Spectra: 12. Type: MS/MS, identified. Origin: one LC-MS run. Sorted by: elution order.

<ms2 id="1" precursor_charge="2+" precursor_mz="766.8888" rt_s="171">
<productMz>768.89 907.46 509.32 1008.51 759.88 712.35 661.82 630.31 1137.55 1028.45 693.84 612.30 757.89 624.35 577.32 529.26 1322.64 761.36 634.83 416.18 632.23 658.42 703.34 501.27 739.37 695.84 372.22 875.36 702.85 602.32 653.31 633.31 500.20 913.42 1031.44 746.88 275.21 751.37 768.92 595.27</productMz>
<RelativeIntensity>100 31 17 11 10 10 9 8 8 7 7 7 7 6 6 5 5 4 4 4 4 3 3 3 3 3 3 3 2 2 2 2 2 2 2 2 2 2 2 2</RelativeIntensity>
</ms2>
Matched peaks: [(275.21, "y2 +KK"), (658.42, "y6"), (577.32, "y10²⁺"), (634.83, "y11²⁺ +D"), (632.23, "b5"), (875.36, "b7 +KD"), (1031.44, "b9 +GV"), (693.84, "b12²⁺ +INK"), (372.22, "y3-NH3"), (757.89, "p-H2O²⁺")]
Candidate peptides:
* TYDHDKDGVINKK [90%]
Modifications: none
Error: -0.0 ppm
Explained intensity: 13%

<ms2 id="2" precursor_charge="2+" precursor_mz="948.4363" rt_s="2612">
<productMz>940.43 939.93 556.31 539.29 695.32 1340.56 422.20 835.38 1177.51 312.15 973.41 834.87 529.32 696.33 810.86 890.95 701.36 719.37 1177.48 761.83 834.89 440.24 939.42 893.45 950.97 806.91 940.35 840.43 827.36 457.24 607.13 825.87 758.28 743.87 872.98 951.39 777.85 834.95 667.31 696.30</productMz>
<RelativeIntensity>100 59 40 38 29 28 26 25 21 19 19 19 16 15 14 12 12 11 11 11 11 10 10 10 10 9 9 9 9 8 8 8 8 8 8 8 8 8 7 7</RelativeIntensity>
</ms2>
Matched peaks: [(695.32, "y5"), (973.41, "y7 +YD"), (1177.51, "y9 +GF"), (1340.56, "y10 +Y"), (834.87, "y13²⁺ +TQV"), (457.24, "b4"), (556.31, "b5 +V"), (719.37, "b6 +Y"), (825.87, "y13-H2O²⁺"), (312.15, "b3-NH3"), (539.29, "b5-NH3"), (701.36, "b6-H2O"), (939.42, "p-H2O²⁺"), (939.93, "p-NH3²⁺"), (835.38, "y13²⁺ isotope"), (940.43, "p-NH3²⁺ isotope")]
Candidate peptides:
* QVTQVYGFYDEC(cam)MKK [90%]
Modifications: carbamidomethylation on C12
Error: -0.7 ppm
Explained intensity: 64%

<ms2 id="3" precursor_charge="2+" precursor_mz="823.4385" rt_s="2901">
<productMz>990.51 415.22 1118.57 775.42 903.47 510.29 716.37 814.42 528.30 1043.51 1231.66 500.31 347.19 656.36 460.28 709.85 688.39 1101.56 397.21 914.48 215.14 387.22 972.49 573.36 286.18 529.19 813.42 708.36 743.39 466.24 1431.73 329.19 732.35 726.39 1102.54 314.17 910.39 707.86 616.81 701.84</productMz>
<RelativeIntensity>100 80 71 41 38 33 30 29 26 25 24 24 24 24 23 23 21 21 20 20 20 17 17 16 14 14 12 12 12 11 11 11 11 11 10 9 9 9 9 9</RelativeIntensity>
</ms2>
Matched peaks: [(347.19, "y3 +EAK"), (460.28, "y4 +I"), (573.36, "y5 +L"), (688.39, "y6 +D"), (775.42, "y7 +S"), (903.47, "y8 +Q"), (990.51, "y9 +S"), (1118.57, "y10 +Q"), (1231.66, "y11 +I"), (1431.73, "y13 +AE"), (716.37, "y13²⁺"), (215.14, "b2 +TI"), (286.18, "b3 +A"), (415.22, "b4 +E"), (528.30, "b5 +I"), (656.36, "b6 +Q"), (743.39, "b7 +S"), (329.19, "y3-H2O"), (972.49, "y9-H2O"), (1101.56, "y10-NH3"), (707.86, "y13-NH3²⁺"), (397.21, "b4-H2O"), (510.29, "b5-H2O"), (387.22, "a4"), (500.31, "a5"), (314.17, "internal IAE"), (708.36, "y13-NH3²⁺ isotope")]
Candidate peptides:
* TIAEIQSQSDLIEAK [99%]
Modifications: none
Error: +3.3 ppm
Explained intensity: 80%

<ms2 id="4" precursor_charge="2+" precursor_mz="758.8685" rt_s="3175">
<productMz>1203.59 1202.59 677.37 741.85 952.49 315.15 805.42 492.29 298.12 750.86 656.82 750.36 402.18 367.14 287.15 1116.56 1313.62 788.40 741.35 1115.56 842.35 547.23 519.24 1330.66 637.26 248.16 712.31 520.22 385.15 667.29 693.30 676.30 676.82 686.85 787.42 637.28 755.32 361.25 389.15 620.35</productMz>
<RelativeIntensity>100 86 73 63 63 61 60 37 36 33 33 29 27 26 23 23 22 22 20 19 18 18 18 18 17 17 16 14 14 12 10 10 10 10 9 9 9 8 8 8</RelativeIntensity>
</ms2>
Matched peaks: [(248.16, "y2 +TK"), (361.25, "y3 +I"), (492.29, "y4 +M"), (620.35, "y5 +Q"), (677.37, "y6 +G"), (805.42, "y7 +Q"), (952.49, "y8 +F"), (1115.56, "y9 +Y"), (1202.59, "y10 +S"), (1330.66, "y11 +Q"), (315.15, "b2 +WQ"), (402.18, "b3 +S"), (712.31, "b5 +YF"), (787.42, "y7-H2O"), (788.40, "y7-NH3"), (1313.62, "y11-NH3"), (656.82, "y11-H2O²⁺"), (298.12, "b2-NH3"), (385.15, "b3-NH3"), (547.23, "b4-H2O"), (287.15, "a2"), (750.36, "p-NH3²⁺"), (750.86, "p-NH3²⁺ isotope"), (1116.56, "y9 isotope"), (1203.59, "y10 isotope")]
Candidate peptides:
* WQSYFQGQMITK [99%]
Modifications: none
Error: +2.9 ppm
Explained intensity: 77%

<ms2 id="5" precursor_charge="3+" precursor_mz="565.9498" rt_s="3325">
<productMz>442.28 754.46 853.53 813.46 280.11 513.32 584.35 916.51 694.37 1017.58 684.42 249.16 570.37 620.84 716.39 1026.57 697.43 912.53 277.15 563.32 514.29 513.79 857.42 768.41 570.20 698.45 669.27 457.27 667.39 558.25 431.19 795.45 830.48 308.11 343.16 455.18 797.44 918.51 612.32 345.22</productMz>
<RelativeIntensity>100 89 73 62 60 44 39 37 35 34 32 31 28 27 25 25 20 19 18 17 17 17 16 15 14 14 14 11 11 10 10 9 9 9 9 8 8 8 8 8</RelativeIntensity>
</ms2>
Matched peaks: [(345.22, "y3 +LGR"), (442.28, "y4 +P"), (570.37, "y5 +K"), (768.41, "y13²⁺"), (308.11, "b2 +C(cam)F"), (455.18, "b3 +F"), (570.20, "b4 +D"), (669.27, "b5 +V"), (667.39, "y6-H2O"), (612.32, "y11-H2O²⁺"), (280.11, "a2"), (343.16, "internal NVE")]
Candidate peptides:
* C(cam)FFDVNVEDKPLGR [90%]
Modifications: carbamidomethylation on C1
Error: +11.1 ppm
Explained intensity: 27%
Probable co-eluting peptide: LYVGLAPLQR (2+), giving b2 277.15, y4 513.32, y5 584.35, y6 697.43, y7 754.46, y8 853.53

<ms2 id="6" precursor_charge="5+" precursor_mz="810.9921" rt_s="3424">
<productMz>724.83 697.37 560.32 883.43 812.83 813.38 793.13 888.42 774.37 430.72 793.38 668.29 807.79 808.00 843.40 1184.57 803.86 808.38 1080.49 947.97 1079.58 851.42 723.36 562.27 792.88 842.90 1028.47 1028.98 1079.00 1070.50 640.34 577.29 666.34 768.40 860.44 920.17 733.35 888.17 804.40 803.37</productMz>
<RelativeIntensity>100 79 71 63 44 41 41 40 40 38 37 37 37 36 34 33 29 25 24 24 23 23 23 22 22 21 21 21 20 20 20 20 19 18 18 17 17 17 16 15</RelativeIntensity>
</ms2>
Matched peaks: [(560.32, "y5"), (860.44, "y7 +YH"), (430.72, "y7²⁺"), (668.29, "y11²⁺"), (724.83, "y12²⁺ +L"), (774.37, "y13²⁺ +V"), (842.90, "y14²⁺ +H"), (562.27, "y14³⁺"), (947.97, "y16²⁺ +PI"), (640.34, "b5"), (697.37, "b6 +G"), (768.40, "b7 +A"), (883.43, "b8 +D"), (1028.47, "b18²⁺"), (1079.00, "b19²⁺ +T"), (843.40, "y7-NH3"), (1070.50, "b19-NH3²⁺")]
Candidate peptides:
* LFIEHGADPNQTESEHHLTPIHVLC(cam)DAEYHGQSLR [90%]
Modifications: carbamidomethylation on C25
Error: +4.0 ppm
Explained intensity: 51%

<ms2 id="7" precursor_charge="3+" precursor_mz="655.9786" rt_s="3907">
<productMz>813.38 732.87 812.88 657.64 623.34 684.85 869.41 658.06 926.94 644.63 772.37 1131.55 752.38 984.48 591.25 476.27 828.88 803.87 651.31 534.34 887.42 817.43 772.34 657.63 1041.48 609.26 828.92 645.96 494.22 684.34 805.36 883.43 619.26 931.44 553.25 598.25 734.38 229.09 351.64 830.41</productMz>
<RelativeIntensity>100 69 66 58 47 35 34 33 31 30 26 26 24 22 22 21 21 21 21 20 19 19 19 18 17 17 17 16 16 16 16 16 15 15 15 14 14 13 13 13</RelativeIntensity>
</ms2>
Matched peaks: [(476.27, "y4"), (623.34, "y5 +F"), (752.38, "y6 +E"), (883.43, "y7 +M"), (984.48, "y8 +T"), (1131.55, "y9 +F"), (684.34, "y11²⁺ +HV"), (732.87, "y12²⁺ +P"), (812.88, "y13²⁺ +C(cam)"), (869.41, "y14²⁺ +I"), (229.09, "b2 +NN"), (734.38, "y6-H2O"), (803.87, "y13-H2O²⁺"), (494.22, "internal C(cam)PHV"), (813.38, "y13²⁺ isotope")]
Candidate peptides:
* NNIC(cam)PHVFTMEFSEIK [99%]
Modifications: carbamidomethylation on C4
Error: +0.8 ppm
Explained intensity: 48%

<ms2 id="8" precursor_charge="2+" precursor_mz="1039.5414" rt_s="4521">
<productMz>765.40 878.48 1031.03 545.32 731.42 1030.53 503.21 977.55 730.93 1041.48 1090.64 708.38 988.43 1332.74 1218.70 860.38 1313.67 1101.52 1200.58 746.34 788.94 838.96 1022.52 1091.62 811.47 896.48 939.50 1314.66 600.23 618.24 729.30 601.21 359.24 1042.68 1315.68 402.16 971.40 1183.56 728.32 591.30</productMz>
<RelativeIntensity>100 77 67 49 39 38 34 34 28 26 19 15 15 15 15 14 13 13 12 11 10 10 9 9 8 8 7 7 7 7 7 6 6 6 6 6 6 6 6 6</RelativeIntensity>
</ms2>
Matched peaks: [(359.24, "y3 +AIR"), (545.32, "y4 +W"), (708.38, "y5 +Y"), (765.40, "y6 +G"), (878.48, "y7 +L"), (977.55, "y8 +V"), (1090.64, "y9 +L"), (1218.70, "y10 +Q"), (1332.74, "y11 +N"), (730.93, "y12²⁺ +K"), (838.96, "y14²⁺ +TD"), (939.50, "y16²⁺ +SN"), (402.16, "b4"), (503.21, "b5 +T"), (618.24, "b6 +D"), (746.34, "b7 +K"), (860.38, "b8 +N"), (988.43, "b9 +Q"), (1101.52, "b10 +L"), (1200.58, "b11 +V"), (1313.67, "b12 +L"), (600.23, "b6-H2O"), (601.21, "b6-NH3"), (728.32, "b7-H2O"), (729.30, "b7-NH3"), (971.40, "b9-NH3"), (1183.56, "b11-NH3"), (1030.53, "p-H2O²⁺"), (1031.03, "p-NH3²⁺"), (731.42, "y12²⁺ isotope")]
Candidate peptides:
* (ac)-SASNTDKNQLVLGYWAIR [99%]
Modifications: acetylation on the N-terminus
Error: +4.3 ppm
Explained intensity: 88%

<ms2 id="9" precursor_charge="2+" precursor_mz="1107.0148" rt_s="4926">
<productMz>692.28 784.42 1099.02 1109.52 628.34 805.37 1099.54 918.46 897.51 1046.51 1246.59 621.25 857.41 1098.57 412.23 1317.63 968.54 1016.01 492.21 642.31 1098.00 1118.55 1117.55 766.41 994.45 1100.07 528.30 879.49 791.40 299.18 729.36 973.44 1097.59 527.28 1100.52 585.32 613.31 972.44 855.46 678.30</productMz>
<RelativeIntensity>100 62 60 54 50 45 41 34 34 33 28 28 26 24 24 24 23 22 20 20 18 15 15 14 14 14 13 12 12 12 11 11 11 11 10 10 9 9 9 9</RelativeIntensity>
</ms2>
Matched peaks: [(412.23, "y3 +HQK"), (729.36, "y5 +MW"), (857.41, "y6 +Q"), (972.44, "y7 +D"), (299.18, "b3 +LNA"), (527.28, "b5 +LD"), (642.31, "b6 +D"), (1098.00, "p-H2O²⁺")]
Candidate peptides:
* LNALDDGWNELDQMWHQK [90%]
Modifications: none
Error: +6.5 ppm
Explained intensity: 13%
Probable co-eluting peptide: IATLEQQLAEAQLIAEDSDR (2+), giving y4 492.21, y5 621.25, y6 692.28, y7 805.37, b8 897.51, y8 918.46, b9 968.54, y9 1046.51, b10 1097.59, y10 1117.55, y11 1246.59, y12 1317.63

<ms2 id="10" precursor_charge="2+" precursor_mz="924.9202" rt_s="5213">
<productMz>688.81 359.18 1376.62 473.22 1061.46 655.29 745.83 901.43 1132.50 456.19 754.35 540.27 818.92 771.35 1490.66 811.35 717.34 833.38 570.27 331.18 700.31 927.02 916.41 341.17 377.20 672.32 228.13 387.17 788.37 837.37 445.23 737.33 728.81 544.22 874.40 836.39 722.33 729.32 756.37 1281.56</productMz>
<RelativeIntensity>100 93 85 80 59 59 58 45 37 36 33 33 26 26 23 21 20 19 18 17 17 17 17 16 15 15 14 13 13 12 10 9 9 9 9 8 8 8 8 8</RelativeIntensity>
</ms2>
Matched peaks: [(377.20, "y3 +ETK"), (540.27, "y4 +Y"), (655.29, "y5 +D"), (754.35, "y6 +V"), (901.43, "y7 +F"), (1061.46, "y8 +C(cam)"), (1132.50, "y9 +A"), (1376.62, "y11 +PF"), (688.81, "y11²⁺"), (1490.66, "y12 +N"), (745.83, "y12²⁺"), (811.35, "y13²⁺ +M"), (228.13, "b2 +NL"), (359.18, "b3 +M"), (473.22, "b4 +N"), (570.27, "b5 +P"), (717.34, "b6 +F"), (788.37, "b7 +A"), (737.33, "y6-NH3"), (341.17, "b3-H2O"), (456.19, "b4-NH3"), (700.31, "b6-NH3"), (771.35, "b7-NH3"), (331.18, "a3"), (916.41, "p-NH3²⁺"), (722.33, "internal PFAC(cam)FV")]
Candidate peptides:
* NLMNPFAC(cam)FVDYETK [99%]
Modifications: carbamidomethylation on C8
Error: +1.9 ppm
Explained intensity: 85%

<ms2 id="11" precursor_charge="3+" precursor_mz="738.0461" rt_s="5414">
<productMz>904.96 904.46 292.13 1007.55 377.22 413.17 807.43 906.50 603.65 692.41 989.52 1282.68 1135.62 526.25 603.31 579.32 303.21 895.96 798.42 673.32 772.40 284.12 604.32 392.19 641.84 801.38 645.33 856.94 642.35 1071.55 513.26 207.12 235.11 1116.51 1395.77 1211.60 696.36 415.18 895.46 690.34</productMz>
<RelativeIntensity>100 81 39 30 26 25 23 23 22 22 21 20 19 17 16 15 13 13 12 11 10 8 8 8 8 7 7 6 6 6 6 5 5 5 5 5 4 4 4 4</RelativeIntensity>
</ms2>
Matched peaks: [(303.21, "y2 +KR"), (579.32, "y4 +FE"), (692.41, "y5 +L"), (807.43, "y6 +D"), (906.50, "y7 +V"), (1007.55, "y8 +T"), (1135.62, "y9 +Q"), (1282.68, "y10 +F"), (641.84, "y10²⁺"), (1395.77, "y11 +L"), (798.42, "y13²⁺ +AE"), (904.46, "y15²⁺ +PD"), (989.52, "y17²⁺ +GL"), (235.11, "b2 +AY"), (292.13, "b3 +G"), (895.46, "y15-H2O²⁺"), (207.12, "a2"), (284.12, "internal PDA"), (413.17, "internal PDAE"), (526.25, "internal PDAEL"), (673.32, "internal PDAELF"), (904.96, "y15²⁺ isotope")]
Candidate peptides:
* AYGLPDAELFQTVDLFEKR [99%]
Modifications: none
Error: -2.1 ppm
Explained intensity: 76%

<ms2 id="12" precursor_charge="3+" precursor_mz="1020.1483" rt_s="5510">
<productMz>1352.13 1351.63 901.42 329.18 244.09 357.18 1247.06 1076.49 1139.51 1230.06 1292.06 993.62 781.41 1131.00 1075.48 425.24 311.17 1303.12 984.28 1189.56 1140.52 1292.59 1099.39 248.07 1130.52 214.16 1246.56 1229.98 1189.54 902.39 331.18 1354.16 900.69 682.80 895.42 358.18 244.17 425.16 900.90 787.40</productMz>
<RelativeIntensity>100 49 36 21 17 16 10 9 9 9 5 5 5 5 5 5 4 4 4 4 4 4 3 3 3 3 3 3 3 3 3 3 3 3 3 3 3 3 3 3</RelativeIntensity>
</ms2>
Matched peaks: [(244.17, "y2 +PK"), (1075.48, "y18²⁺"), (1139.51, "y19²⁺ +Q"), (1246.56, "y21²⁺ +DV"), (1303.12, "y22²⁺ +L"), (1351.63, "y23²⁺ +P"), (244.09, "b3 +DAG"), (357.18, "b4 +I"), (781.41, "b8"), (1130.52, "y19-H2O²⁺"), (1131.00, "y19-NH3²⁺"), (329.18, "a4"), (425.24, "internal PLDV"), (1247.06, "y21²⁺ isotope"), (1352.13, "y23²⁺ isotope")]
Candidate peptides:
* DAGIPLDVQYADIDYMDAEKDFTIDPK [90%]
Modifications: none
Error: +2.1 ppm
Explained intensity: 66%

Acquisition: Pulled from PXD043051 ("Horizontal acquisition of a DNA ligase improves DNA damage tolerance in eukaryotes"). Species sampled: Adineta vaga. The sample: material: whole animal soluble protein extract. The protease used was trypsin. Acquisition was done on timsTOF Pro.